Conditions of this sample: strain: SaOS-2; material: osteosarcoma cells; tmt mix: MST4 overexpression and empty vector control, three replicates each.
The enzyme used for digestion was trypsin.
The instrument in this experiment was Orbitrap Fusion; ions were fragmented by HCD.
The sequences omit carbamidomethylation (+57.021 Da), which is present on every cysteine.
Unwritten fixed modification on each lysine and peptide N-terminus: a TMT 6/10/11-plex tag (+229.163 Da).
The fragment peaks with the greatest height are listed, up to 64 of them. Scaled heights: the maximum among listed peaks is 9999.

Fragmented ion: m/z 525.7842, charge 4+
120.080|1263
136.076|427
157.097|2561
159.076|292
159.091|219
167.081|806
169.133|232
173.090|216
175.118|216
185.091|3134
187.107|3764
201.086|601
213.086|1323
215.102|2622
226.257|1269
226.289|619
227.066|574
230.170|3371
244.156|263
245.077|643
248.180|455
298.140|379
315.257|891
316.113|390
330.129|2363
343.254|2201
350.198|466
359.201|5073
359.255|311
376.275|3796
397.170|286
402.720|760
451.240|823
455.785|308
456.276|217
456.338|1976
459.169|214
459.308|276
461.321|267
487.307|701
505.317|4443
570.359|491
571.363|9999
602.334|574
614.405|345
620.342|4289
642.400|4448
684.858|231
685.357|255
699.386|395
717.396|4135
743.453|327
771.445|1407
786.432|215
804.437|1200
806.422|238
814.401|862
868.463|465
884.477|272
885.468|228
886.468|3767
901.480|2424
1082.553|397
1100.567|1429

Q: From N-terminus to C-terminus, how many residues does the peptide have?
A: Number of residues: 15.

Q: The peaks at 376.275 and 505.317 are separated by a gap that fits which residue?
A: The observed gap, 129.042, agrees with the residue mass of glutamate (E), 129.043.

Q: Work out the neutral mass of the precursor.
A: Computed: 2099.108 Da. Method: (m/z − 1.00728) × 4.

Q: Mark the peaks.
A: y1 at 376.275 | y2 at 505.317 | y3 at 620.342 | y4 at 717.396 | y4++ at 359.201 | y5++ at 402.720 | y6 at 901.480 | y6++ at 451.240 | b1 at 343.254 | b2 at 456.338 | b3 at 571.363 | b4 at 642.400 | b5 at 771.445 | b6 at 886.468 | b8 at 1100.567 | y2-H2O at 487.307 | y2-H2O++ at 244.156 | y3-H2O at 602.334 | y4-H2O at 699.386 | y4-H2O++ at 350.198 | b6-H2O at 868.463 | b8-H2O at 1082.553 | a1 at 315.257 | a4 at 614.405 | a5 at 743.453 | internal PS-CO at 157.097 | internal PS-H2O at 167.081 | internal AE-CO at 173.090 | internal PS at 185.091 | internal DV-CO at 187.107 | internal AE at 201.086 | internal PD at 213.086 | internal DV at 215.102 | internal ED-H2O at 227.066 | internal ED at 245.077 | internal DAE at 316.113 | internal DVD at 330.129 | internal PSPD at 397.170 | internal EDVD at 459.169 | cleaved tag at 230.170

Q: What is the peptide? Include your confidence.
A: LLDAEDVDVPSPDEK, 99%